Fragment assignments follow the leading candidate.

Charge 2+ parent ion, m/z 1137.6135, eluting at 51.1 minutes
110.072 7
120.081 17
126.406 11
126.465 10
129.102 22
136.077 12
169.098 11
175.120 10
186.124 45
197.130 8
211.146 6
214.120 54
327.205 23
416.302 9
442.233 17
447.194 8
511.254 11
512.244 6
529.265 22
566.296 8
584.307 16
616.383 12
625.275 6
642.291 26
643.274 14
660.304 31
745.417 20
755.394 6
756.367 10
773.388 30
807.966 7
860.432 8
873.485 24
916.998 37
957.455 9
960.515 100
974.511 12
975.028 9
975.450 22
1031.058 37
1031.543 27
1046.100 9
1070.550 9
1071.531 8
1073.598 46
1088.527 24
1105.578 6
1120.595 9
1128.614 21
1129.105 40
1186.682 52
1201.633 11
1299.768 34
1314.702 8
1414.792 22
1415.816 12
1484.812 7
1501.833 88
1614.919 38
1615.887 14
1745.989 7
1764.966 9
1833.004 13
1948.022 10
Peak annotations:
  416.302 y3
  616.383 y5
  745.417 y6
  873.485 y7
  960.515 y8
  1073.598 y9
  1186.682 y10
  1299.768 y11
  1414.792 y12
  1501.833 y13
  1614.919 y14
  807.966 y14++
  1833.004 y16
  916.998 y16++
  1948.022 y17
  974.511 y17++
  1031.058 y18++
  214.120 b2
  327.205 b3
  442.233 b4
  529.265 b5
  660.304 b6
  773.388 b7
  860.432 b8
  975.450 b9
  1088.527 b10
  1201.633 b11
  1314.702 b12
  129.102 y1-H2O
  1484.812 y13-NH3
  511.254 b5-H2O
  512.244 b5-NH3
  642.291 b6-H2O
  643.274 b6-NH3
  756.367 b7-NH3
  957.455 b9-H2O
  186.124 a2
  1128.614 precursor-H2O++
  1129.105 precursor-NH3++
  447.194 LDSM internal
Best match: NVLDSMISDILISQEAERLK (high)
PTMs: none; Matched intensity: 81%; Protein match: Peptidyl-prolyl cis-trans isomerase domain protein (DVU_1901, Q72AT9); Measured neutral mass: 2273.212 Da; Residues whose order the peaks leave open: N1-V2, A16-E17, R18-K20

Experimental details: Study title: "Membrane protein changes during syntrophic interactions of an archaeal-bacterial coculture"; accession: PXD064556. Species listed for the study: Nitratidesulfovibrio vulgaris str. Hildenborough and Methanococcus maripaludis S2. The sample: material: whole cells; medium: CCMA medium, anaerobic, 37 °C; time: stationary phase. The peptides come from proteins digested with trypsin. Spectra were recorded on Orbitrap Exploris 480 using HCD fragmentation.